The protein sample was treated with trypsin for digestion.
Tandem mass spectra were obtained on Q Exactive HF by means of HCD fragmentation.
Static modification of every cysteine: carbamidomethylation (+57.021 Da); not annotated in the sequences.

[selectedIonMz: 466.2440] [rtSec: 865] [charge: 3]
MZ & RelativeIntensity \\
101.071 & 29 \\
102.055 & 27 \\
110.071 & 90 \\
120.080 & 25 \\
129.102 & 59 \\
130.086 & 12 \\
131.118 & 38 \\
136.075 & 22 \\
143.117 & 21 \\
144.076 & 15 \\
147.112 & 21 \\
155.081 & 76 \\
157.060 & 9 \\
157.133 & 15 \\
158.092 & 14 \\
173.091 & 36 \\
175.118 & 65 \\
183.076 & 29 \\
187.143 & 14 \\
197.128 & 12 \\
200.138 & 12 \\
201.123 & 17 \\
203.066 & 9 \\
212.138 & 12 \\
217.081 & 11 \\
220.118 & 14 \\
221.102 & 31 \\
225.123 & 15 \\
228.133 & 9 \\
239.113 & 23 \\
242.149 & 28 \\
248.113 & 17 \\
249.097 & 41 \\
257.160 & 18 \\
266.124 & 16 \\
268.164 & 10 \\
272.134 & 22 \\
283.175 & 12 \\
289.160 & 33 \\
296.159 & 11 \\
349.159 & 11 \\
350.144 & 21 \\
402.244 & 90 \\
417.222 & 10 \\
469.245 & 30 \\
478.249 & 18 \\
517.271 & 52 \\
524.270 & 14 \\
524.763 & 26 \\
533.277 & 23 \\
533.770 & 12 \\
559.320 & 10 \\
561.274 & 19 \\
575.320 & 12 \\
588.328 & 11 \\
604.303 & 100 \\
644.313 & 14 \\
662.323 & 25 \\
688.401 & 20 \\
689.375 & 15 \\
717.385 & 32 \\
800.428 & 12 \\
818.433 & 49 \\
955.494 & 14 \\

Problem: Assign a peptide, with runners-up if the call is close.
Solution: EALQHTLSDLNR (firm)

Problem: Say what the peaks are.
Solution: {"101.071": "Q immonium", "102.055": "a(1)", "110.071": "H immonium", "158.092": "y(1)-NH3", "173.091": "a(2)", "175.118": "y(1)", "183.076": "b(2)-H2O", "200.138": "int LN-CO", "201.123": "int LS", "203.066": "int SD", "221.102": "int HT-H2O", "228.133": "int LN", "239.113": "int HT", "242.149": "int LQ", "266.124": "int QH", "272.134": "y(2)-NH3", "289.160": "y(2)", "296.159": "b(3)-H2O", "402.244": "y(3)", "469.245": "y(8)-H2O(2+)", "478.249": "y(8)(2+)", "517.271": "y(4)", "533.277": "y(9)-H2O(2+)", "533.770": "y(9)-NH3(2+)", "561.274": "b(5)-H2O", "604.303": "y(5)", "662.323": "b(6)-H2O", "717.385": "y(6)", "800.428": "y(7)-H2O", "818.433": "y(7)", "955.494": "y(8)"}

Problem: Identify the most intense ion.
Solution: The ion at m/z 604.303 is y(5), corresponding to the last 5 residues (SDLNR), charge 1+.

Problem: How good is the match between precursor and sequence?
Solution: The m/z should be 466.2442 in theory, so the error is -0.3 ppm.

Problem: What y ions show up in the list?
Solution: y1, y2, y3, y4, y5, y6, y7 and y8.